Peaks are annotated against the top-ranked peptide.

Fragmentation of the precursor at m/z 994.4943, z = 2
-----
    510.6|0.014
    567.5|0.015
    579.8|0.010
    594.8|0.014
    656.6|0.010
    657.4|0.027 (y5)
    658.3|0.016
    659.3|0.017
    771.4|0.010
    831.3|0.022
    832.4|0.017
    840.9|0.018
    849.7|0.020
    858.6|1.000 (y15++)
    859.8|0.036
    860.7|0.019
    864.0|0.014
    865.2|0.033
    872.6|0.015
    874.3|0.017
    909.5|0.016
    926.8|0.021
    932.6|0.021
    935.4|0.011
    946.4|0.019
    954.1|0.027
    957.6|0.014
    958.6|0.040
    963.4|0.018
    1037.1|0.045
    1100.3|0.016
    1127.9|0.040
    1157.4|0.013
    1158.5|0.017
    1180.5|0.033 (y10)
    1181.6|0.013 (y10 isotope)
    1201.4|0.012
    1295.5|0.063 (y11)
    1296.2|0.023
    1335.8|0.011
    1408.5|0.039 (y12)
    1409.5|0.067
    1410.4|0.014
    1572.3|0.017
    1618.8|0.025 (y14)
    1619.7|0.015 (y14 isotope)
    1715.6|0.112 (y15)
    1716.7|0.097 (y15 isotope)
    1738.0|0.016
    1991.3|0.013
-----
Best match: [+57.0215]-NTPPILDSDGTYFLYSK
Confidence: 35%

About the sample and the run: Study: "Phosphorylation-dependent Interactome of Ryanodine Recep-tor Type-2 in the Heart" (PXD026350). This sample is of Mus musculus origin. The sample: material: heart ventricle lysate. Protein digestion was performed with trypsin. Fragmentation was carried out by CID, with LTQ Orbitrap Discovery as the instrument. Fragment masses are of low resolution, good to about 0.5 m/z.